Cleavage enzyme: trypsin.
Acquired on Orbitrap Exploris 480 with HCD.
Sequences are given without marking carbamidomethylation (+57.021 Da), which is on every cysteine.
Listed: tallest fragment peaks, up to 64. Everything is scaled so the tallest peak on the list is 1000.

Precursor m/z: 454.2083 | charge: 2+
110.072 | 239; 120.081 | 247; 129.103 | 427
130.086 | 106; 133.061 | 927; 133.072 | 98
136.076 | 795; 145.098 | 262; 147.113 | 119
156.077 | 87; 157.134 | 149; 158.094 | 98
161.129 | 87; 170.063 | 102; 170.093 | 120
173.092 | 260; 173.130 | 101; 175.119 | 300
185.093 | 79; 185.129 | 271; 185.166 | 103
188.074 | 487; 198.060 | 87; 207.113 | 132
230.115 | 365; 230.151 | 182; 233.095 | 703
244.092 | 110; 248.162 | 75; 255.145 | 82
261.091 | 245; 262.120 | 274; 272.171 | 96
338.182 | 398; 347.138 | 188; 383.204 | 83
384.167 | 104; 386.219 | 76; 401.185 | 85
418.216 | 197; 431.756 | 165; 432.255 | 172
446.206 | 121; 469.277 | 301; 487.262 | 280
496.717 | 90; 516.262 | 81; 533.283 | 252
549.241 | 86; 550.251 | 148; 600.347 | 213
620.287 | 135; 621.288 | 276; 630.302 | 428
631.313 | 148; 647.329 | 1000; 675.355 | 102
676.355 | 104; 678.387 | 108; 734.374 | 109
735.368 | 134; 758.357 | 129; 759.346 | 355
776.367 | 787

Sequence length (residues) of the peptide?
Peptide length = 7 residues.

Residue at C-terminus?
N (asparagine).

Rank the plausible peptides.
MENFRPN
How sure: near certain

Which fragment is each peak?
647.329 = y5; 133.061 = y1; 776.367 = y6; 233.095 = a2; 630.302 = y5-17; 230.115 = y2; 759.346 = y6-17; 533.283 = y4; 120.081 = imm F; 261.091 = b2; 347.138 = a3; 758.357 = y6-18; 516.262 = y4-17; 386.219 = y3

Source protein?
Mitochondrial amidoxime reducing component 2 (MTARC2, Q969Z3), residues 233 to 239.

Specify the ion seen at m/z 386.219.
m/z 386.219 represents y3, namely the last 3 residues (RPN), charge 1+.

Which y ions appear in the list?
y1, y2, y3, y4, y5 and y6.